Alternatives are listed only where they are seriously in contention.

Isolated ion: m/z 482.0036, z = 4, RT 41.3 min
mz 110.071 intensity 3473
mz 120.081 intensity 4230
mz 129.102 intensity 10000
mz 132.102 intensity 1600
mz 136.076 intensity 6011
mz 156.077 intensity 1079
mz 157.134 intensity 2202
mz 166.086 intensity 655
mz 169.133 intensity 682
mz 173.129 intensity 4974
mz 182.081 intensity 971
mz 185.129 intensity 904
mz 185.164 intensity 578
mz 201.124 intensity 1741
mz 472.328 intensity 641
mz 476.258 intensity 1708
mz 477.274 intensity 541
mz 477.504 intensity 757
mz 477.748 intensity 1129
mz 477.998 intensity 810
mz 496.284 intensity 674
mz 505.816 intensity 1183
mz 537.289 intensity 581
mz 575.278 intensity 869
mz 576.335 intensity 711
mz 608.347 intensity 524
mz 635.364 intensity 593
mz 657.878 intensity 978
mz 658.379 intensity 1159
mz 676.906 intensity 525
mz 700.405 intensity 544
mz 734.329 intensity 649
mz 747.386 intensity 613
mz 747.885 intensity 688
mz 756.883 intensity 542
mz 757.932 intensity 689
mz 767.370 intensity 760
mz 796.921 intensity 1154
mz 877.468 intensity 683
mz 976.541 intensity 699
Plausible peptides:
1. AIMPNGDHIVSASRDKTI (confidence 90%)
Modified residues: none
Formula: C81H137N25O27S
Theoretical neutral mass: 1923.9836 Da
Cleavages seen: 6 of 17
Ion assignments:
110.071 → imm H
132.102 → y1
157.134 → a2
185.129 → b2
477.504 → precursor-18^4
477.748 → precursor-17^4
477.998 → precursor-17^4 13C
537.289 → y15^3
747.885 → y14-18^2
756.883 → y14^2
877.468 → y8
976.541 → y9

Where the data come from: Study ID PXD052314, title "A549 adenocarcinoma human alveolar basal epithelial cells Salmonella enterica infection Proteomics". Species in the dataset: Escherichia coli and Homo sapiens. Sample details: strain: A549; material: cells. A protease was not used on the sample before the peptides were measured. Which instrument and fragmentation? Orbitrap Exploris 480 and HCD.